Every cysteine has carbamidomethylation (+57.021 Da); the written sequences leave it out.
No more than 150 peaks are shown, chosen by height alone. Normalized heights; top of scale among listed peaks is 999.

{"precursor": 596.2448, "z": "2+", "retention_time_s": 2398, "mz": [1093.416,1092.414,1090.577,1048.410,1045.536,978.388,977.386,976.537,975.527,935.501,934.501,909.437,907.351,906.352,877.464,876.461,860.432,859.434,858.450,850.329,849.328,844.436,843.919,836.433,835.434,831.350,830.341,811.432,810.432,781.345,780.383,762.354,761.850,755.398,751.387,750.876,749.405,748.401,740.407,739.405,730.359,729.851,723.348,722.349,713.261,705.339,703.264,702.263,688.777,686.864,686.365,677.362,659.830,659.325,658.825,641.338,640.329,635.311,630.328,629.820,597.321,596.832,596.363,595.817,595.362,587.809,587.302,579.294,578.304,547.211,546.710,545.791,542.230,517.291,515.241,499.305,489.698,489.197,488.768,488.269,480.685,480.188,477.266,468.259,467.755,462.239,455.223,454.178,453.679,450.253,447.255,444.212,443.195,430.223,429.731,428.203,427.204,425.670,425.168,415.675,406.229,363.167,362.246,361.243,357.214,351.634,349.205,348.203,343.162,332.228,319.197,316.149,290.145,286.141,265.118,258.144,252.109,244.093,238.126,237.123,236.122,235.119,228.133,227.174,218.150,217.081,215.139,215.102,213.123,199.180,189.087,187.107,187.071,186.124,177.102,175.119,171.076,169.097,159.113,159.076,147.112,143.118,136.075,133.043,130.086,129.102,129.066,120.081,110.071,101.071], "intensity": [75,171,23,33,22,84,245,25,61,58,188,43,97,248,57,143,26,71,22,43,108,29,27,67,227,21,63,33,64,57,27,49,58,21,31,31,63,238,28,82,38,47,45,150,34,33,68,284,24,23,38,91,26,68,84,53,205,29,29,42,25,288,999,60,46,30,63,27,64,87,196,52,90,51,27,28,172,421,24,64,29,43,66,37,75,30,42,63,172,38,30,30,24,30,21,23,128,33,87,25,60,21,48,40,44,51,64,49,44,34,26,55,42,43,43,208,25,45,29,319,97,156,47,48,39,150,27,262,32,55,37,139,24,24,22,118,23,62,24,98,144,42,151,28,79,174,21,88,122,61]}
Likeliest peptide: VDAGFCDHDR
Estimated confidence: firm, 99%
Modifications: only the fixed ones
Chemical formula: C48H70N16O18S
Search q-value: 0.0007
Specificity: one end was not made by the enzyme
Fragment ions:
110.071,immonium H
120.081,immonium F
133.043,immonium C(cam)
175.119,y1
187.107,a2
215.102,b2
244.093,DAG internal
258.144,a3
286.141,b3
290.145,y2
343.162,b4
351.634,y5++
425.168,y6++
425.670,y6++ 13C
427.204,y3
428.203,y3 13C
453.679,y7++
454.178,y7++ 13C
480.188,y8-H2O++
480.685,y8-H2O++ 13C
489.197,y8++
489.698,y8++ 13C
542.230,y4
546.710,y9++
547.211,y9++ 13C
702.263,y5
703.264,y5 13C
849.328,y6
850.329,y6 13C
906.352,y7
907.351,y7 13C
977.386,y8
978.388,y8 13C
1092.414,y9
1093.416,y9 13C

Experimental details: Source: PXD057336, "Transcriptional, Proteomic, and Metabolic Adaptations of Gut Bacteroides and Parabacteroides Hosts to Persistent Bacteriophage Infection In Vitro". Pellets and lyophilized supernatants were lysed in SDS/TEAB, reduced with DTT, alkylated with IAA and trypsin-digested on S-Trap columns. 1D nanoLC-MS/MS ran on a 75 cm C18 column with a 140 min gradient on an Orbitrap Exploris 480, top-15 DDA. Digestion enzyme: trypsin. Spectra from Orbitrap Exploris 480, fragmentation method HCD.